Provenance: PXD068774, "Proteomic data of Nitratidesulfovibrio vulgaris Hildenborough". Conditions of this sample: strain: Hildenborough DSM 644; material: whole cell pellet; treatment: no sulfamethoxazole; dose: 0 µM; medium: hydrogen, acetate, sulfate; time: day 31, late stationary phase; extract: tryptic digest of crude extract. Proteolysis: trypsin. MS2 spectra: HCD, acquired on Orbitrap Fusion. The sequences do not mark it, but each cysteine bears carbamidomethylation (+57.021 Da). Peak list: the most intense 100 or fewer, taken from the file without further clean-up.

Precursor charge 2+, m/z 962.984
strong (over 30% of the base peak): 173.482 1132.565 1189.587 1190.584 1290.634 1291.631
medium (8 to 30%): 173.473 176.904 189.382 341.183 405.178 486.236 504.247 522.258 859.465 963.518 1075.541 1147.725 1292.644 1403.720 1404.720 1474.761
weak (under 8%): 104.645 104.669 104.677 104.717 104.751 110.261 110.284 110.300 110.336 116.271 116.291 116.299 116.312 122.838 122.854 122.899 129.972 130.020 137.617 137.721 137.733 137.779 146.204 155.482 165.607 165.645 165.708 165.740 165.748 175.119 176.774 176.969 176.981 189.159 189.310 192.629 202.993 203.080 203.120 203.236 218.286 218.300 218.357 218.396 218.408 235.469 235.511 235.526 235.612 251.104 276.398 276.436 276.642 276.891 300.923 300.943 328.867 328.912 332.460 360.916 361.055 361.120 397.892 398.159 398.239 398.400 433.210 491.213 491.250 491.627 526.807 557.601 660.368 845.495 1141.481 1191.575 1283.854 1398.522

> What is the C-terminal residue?
The residue is arginine (R).

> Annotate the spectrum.
175.12 y1 +R, 660.37 y6, 859.47 y8 +AQ, 1075.54 y10 +TD, 1132.57 y11 +G, 1189.59 y12 +G, 1290.63 y13 +T, 1403.72 y14 +I, 1474.76 y15 +A, 251.10 b2 +YS, 522.26 b5 +VTA, 433.21 b4-H2O, 504.25 b5-H2O, 1190.58 y12 isotope, 1291.63 y13 isotope, 1292.64 y13 2nd isotope, 1404.72 y14 isotope

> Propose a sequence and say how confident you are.
#1 YSVTAITGGTDAQGEVTVR (0.99)

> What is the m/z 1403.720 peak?
The identity of the m/z 1403.720 peak is y14: the last 14 residues (ITGGTDAQGEVTVR), charge 1+.

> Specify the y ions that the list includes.
y1, y6, y8, y10, y11, y12, y13, y14 and y15.